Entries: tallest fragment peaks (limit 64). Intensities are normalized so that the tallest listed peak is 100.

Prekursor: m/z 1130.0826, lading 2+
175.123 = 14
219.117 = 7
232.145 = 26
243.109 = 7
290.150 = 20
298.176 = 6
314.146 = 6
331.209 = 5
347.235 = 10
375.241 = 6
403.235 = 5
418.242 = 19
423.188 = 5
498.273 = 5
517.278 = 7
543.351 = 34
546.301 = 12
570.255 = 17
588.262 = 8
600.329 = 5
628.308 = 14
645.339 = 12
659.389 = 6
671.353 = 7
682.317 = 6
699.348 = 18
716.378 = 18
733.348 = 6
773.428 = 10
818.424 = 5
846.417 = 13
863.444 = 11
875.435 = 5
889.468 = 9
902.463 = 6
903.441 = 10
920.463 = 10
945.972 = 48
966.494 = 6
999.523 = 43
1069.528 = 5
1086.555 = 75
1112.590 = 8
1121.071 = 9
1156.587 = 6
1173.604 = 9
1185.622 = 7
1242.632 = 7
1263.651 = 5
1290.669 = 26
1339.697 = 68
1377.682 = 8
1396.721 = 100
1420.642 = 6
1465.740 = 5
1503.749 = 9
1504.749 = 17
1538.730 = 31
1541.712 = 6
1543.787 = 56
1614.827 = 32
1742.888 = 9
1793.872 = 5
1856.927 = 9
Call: FAALNQAFGPGVSPENLQSVGR
Chance of being right: 99%
Runners-up: none
Formula: C100H155N29O31
Calculated monoisotopic mass: 2258.1444 Da
Matched intensity: 64%
Order not shown by the fragments: F1-A3, P10-G11, V20-R22
Peak annotations:
331.21  y3
418.24  y4
546.30  y5
659.39  y6
773.43  y7
902.46  y8
999.52  y9
1086.56  y10
1185.62  y11
1339.70  y13
1396.72  y14
1543.79  y15
1614.83  y16
1742.89  y17
1856.93  y18
290.15  b3
403.24  b4
517.28  b5
645.34  b6
716.38  b7
863.44  b8
920.46  b9
1173.60  b12
1069.53  y10-NH3
628.31  b6-NH3
699.35  b7-NH3
846.42  b8-NH3
903.44  b9-NH3
1156.59  b12-NH3
375.24  a4
1121.07  p-H2O(2+)
243.11  int(NQ)
314.15  int(NQA)

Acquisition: Recorded for this sample: organism: Synechococcus; treatment: cyanophage infection. The digest was prepared with trypsin. Peptides were fragmented with HCD and the spectra were recorded on Q Exactive.